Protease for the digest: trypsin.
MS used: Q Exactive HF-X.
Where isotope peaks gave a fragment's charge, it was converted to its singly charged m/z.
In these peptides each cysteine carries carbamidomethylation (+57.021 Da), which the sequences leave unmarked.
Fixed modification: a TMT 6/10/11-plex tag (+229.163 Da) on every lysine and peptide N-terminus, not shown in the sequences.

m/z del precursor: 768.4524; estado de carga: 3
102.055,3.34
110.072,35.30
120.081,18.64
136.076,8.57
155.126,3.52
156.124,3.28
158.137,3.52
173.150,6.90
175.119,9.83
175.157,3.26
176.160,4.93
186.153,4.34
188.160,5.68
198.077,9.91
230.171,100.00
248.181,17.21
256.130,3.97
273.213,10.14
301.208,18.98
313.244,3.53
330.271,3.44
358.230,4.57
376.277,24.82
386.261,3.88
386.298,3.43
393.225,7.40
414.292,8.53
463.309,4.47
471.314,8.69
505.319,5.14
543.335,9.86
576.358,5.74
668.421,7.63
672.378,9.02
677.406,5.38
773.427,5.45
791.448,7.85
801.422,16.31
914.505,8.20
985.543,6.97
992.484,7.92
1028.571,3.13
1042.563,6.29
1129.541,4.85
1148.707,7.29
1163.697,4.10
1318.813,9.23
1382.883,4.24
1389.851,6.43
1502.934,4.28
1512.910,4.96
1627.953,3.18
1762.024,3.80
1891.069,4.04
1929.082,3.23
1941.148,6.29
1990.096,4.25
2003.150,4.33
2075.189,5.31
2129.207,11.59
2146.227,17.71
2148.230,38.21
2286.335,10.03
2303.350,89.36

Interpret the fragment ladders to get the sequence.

Charge 3+ and m/z 768.4524 put the neutral mass of the precursor at 2302.335 Da.

y series, reading in from the C-terminus, initial value water plus a proton (19.018):
y1 376.277: +357.259 = K(+229.16)
y2 505.319: +129.042 = E
y3 576.358: +71.039 = A
y4 677.406: +101.048 = T
y5 791.448: +114.042 = N
y6 1148.707: +357.259 = K(+229.16)
y8 1318.813: +170.106 = a gap consistent with A + V, or G + L/I
y9 1389.851: +71.038 = A
y10 1502.934: +113.083 = L/I
y ion 2003.150: +500.216 = unidentified residues
Step from the final y ion to the whole peptide (MH+): 300.19 = A with the terminal +229.16

b series, reading in from the N-terminus, initial value a proton (1.007):
b1 301.208: +300.201 = A with the terminal +229.16
b2 414.292: +113.084 = L/I
b3 543.335: +129.043 = E
b4 672.378: +129.043 = E
b5 801.422: +129.044 = E
b6 914.505: +113.083 = L/I
b7 985.543: +71.038 = A
b8 1042.563: +57.020 = G
b10 1512.910: +470.347 = a gap consistent with K(+229.16) + L/I

Between the cleavages of b 1042.563 and y 1148.707, by the precursor mass: 113.08 = L/I

The peptide matched here is ALEEELAGLKNTAEK; its mass is calculated as 2302.335 Da. The steps do not tell L from I, so the letters chosen there are not shown by the ladders.

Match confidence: confident, 99%
Ions assigned:
Imm-E: 102.06
whole tag: 230.17
a1: 273.21
b1: 301.21
y1: 376.28
a2: 386.30
b2: 414.29
y2: 505.32
b3: 543.34
y3: 576.36
b4: 672.38
y4: 677.41
a5: 773.43
y5: 791.45
b5: 801.42
b6: 914.51
b7: 985.54
b8: 1042.56
y6: 1148.71
y8: 1318.81
y9: 1389.85
y10: 1502.93
b10: 1512.91
y14: 2003.15
precursor: 2303.35